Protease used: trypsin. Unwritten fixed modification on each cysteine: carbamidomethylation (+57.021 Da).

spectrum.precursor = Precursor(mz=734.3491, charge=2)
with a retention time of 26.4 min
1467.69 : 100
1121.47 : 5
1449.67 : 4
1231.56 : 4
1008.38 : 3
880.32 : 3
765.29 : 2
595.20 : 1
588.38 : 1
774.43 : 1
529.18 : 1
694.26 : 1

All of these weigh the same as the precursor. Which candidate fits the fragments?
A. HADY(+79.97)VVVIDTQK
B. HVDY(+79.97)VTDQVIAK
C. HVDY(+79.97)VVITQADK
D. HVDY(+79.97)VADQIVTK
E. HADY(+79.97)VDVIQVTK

Option D: HVDY(+79.97)VADQIVTK.

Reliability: very high
What each peak is: 588.38 -> y5; 774.43 -> y7; 1231.56 -> y10; 595.20 -> b4; 694.26 -> b5; 765.29 -> b6; 880.32 -> b7; 1008.38 -> b8; 1121.47 -> b9; 1467.69 -> prec